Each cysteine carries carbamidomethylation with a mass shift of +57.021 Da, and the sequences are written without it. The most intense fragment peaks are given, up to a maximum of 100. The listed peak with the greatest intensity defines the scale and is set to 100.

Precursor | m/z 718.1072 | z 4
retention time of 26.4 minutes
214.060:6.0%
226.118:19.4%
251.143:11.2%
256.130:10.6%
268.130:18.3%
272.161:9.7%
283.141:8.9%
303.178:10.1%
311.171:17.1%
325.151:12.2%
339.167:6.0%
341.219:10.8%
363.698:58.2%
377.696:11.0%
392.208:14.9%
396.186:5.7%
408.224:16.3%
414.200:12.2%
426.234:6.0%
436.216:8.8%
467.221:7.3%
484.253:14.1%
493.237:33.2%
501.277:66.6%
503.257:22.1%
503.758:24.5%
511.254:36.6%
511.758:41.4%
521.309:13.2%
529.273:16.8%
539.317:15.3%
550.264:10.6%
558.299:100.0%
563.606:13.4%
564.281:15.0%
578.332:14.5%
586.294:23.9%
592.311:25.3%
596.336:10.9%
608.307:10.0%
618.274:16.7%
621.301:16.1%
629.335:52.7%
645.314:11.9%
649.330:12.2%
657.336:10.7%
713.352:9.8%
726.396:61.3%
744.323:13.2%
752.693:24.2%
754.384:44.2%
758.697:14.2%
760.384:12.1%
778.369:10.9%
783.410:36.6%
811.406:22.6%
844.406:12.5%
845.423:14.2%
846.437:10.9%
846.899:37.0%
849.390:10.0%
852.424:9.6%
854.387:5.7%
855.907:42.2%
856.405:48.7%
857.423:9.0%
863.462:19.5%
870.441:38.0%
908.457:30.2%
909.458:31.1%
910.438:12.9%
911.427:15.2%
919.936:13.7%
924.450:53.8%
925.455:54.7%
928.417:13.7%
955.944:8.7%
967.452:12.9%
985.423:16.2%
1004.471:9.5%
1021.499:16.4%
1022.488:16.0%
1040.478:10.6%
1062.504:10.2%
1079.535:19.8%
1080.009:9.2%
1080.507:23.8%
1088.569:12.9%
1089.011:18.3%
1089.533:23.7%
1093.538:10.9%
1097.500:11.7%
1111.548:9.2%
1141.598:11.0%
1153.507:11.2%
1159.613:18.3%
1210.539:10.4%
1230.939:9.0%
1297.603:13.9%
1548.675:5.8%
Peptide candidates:
1) GLTGPIGPP(+15.99)GPAGAP(+15.99)GDKGESGPSGPAGPTGAR (70%)
Ions assigned: int(GPA) 226.12, y5++ 251.14, int(TGP) 256.13, int(GPP(+15.99)) 268.13, b3 272.16, int(GPAG) 283.14, y3 303.18, b4-H2O 311.17, int(GPP(+15.99)G) 325.15, int(P(+15.99)GPA) 339.17, y8++ 363.70, y9++ 392.21, int(P(+15.99)GPAG) 396.19, b5-H2O 408.22, int(P(+15.99)GDK) 414.20, b5 426.23, int(PP(+15.99)GPA) 436.22, int(P(+15.99)GPAGA) 467.22, y11++ 484.25, int(PP(+15.99)GPAG) 493.24, y5 501.28, y12-H2O++ 503.76, b6-H2O 521.31, b6 539.32, y6 558.30, b7-H2O 578.33, b7 596.34, y7 629.34, y16++ 713.35, y8 726.40, y26+++ 758.70, y9 783.41, y19-H2O++ 846.90, y10-H2O 852.42, y19++ 855.91, y19++ isotope 856.41, b10 863.46, y10 870.44, y21-NH3++ 911.43, y21++ 919.94, y25-H2O++ 1080.01, y25-NH3++ 1080.51, b13 1088.57, y25++ 1089.01, y13-H2O 1093.54, y13 1111.55, b14-H2O 1141.60, b14 1159.61, y15 1297.60

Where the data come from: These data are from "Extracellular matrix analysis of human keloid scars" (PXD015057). Sample: Homo sapiens. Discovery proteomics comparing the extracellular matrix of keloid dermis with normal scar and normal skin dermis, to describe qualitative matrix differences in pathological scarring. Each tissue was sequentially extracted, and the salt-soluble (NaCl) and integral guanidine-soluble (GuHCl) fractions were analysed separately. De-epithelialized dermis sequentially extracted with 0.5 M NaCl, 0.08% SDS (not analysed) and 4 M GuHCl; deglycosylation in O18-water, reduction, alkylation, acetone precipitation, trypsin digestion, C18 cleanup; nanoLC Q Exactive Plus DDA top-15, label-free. For digestion, trypsin was used.